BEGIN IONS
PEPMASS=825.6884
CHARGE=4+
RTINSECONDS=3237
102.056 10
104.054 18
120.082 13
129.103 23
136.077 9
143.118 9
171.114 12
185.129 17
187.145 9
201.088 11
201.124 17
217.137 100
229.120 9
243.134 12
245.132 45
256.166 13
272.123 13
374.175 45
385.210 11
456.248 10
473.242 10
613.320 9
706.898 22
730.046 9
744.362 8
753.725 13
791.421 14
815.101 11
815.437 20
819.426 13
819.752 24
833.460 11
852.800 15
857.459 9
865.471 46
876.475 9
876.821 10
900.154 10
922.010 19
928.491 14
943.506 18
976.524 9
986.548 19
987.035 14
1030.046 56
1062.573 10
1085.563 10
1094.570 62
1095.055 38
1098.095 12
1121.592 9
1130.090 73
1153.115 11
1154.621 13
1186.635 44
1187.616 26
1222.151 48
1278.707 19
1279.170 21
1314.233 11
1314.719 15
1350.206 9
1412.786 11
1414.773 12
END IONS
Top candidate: MLEVEAALALAESELGM[Oxidation]IPKEAAEEINRKK, 99%
PTMs: oxidation on M17
Elemental formula: C142H243N37O48S2
Calculated monoisotopic mass: 3298.7153 Da
Share of listed intensity explained: 75%
Bond coverage: 15 of 29
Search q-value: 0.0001
Taxon: Methanococcus maripaludis
Measured neutral mass: 3298.724 Da
Residues the ladder does not order: M1-L2, G16-I18, P19-K30
Peak assignments:
m/z 102.056: imm(E)
m/z 104.054: imm(M)
m/z 129.103: y1-H2O
m/z 143.118: int. LG-CO
m/z 171.114: int. LG
m/z 185.129: int. AL
m/z 201.088: int. EA
m/z 201.124: int. EV-CO
m/z 217.137: a2
m/z 229.120: int. EV
m/z 243.134: int. LE
m/z 245.132: b2
m/z 256.166: int. AAL
m/z 272.123: int. EAA
m/z 374.175: b3
m/z 385.210: int. EAAL
m/z 473.242: b4
m/z 706.898: y12^2
m/z 730.046: y19^3
m/z 744.362: b7
m/z 753.725: y20^3
m/z 791.421: y21^3
m/z 815.101: y22^3
m/z 815.437: y22^3 isotope
m/z 852.800: y23^3
m/z 857.459: b8
m/z 865.471: y15^2
m/z 876.475: y24^3
m/z 900.154: y25^3
m/z 922.010: y16^2
m/z 928.491: b9
m/z 986.548: y17^2
m/z 1030.046: y18^2
m/z 1062.573: y19-CH4SO^2
m/z 1085.563: y19-H2O^2
m/z 1094.570: y19^2
m/z 1098.095: y20-CH4SO^2
m/z 1130.090: y20^2
m/z 1186.635: y21^2
m/z 1222.151: y22^2
m/z 1278.707: y23^2
m/z 1412.786: y12

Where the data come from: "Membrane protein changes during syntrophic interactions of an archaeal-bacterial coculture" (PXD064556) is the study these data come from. The study covers Nitratidesulfovibrio vulgaris str. Hildenborough and Methanococcus maripaludis S2. The sample: treatment: monoculture; material: whole cells; medium: CCMA medium, anaerobic, 37 °C; time: stationary phase. The peptides come from proteins digested with trypsin. These are HCD spectra acquired on Orbitrap Exploris 480.